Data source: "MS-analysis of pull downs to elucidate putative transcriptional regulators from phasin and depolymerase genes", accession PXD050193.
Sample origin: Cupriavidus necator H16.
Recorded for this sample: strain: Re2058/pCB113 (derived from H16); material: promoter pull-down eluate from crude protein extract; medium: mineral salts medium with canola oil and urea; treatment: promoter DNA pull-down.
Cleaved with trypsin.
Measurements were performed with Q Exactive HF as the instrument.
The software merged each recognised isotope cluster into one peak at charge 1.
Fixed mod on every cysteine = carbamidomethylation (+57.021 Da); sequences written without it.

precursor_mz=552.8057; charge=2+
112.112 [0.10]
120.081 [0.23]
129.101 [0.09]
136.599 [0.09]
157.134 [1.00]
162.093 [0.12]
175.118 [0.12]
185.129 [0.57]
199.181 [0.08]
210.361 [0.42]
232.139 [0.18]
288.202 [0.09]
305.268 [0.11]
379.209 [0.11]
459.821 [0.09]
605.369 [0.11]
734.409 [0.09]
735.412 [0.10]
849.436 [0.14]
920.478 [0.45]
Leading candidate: ALADELLFGR, probability 99%
Modified residues: none
Monoisotopic mass: 1103.5975 Da
Intensity explained: 70%
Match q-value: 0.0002
Source protein: ATP-dependent Clp protease ATP-binding subunit ClpA (clpA, Q0K794)
Protein positions: 716-725
Organism: Cupriavidus necator
Residues the ladder does not order: A1-L2
Annotation:
112.112 [0.10] "unknown"
120.081 [0.23] "imm F"
129.101 [0.09] "unknown"
136.599 [0.09] "unknown"
157.134 [1.00] "a2"
162.093 [0.12] "unknown"
175.118 [0.12] "y1"
185.129 [0.57] "b2"
199.181 [0.08] "unknown"
210.361 [0.42] "unknown"
232.139 [0.18] "y2"
288.202 [0.09] "unknown"
305.268 [0.11] "unknown"
379.209 [0.11] "y3"
459.821 [0.09] "unknown"
605.369 [0.11] "y5"
734.409 [0.09] "y6"
735.412 [0.10] "unknown"
849.436 [0.14] "y7"
920.478 [0.45] "y8"